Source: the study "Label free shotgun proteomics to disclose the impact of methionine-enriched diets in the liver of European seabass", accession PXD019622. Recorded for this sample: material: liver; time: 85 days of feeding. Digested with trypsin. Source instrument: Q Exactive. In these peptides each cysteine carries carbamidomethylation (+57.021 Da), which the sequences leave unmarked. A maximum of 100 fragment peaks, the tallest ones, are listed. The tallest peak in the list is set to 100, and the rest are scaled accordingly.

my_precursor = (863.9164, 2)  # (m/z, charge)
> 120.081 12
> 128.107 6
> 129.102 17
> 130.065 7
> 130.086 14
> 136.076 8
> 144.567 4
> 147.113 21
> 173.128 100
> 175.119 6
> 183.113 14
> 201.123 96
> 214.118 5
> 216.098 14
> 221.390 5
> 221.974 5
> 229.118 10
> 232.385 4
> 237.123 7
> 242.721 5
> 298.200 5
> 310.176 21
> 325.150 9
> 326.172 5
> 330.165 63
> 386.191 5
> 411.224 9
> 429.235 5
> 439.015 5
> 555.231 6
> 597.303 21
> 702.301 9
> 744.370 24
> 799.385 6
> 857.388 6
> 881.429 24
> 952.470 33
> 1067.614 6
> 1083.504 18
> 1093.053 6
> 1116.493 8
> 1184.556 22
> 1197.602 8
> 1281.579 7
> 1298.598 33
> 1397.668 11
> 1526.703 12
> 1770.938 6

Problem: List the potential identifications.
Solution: TVEVNTMAHFWTYK - 99%

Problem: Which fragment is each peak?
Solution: 147.113 (y1), 310.176 (y2), 411.224 (y3), 597.303 (y4), 744.370 (y5), 881.429 (y6), 952.470 (y7), 1083.504 (y8), 1184.556 (y9), 1298.598 (y10), 1397.668 (y11), 1526.703 (y12), 201.123 (b2), 330.165 (b3), 429.235 (b4), 129.102 (y1-H2O), 130.086 (y1-NH3), 1281.579 (y10-NH3), 183.113 (b2-H2O), 173.128 (a2), 214.118 (VN internal), 216.098 (NT internal), 229.118 (VE internal), 120.081 (F immonium), 136.076 (Y immonium)

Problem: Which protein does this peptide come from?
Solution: Epidermal retinal dehydrogenase 2 (LOC127370060, A0A8P4K722), residues 141 to 154.

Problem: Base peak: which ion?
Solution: m/z: 173.128 | Ion: a2 | Description: the first 2 residues (TV), charge 1+, minus CO

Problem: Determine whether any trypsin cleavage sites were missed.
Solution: There are none.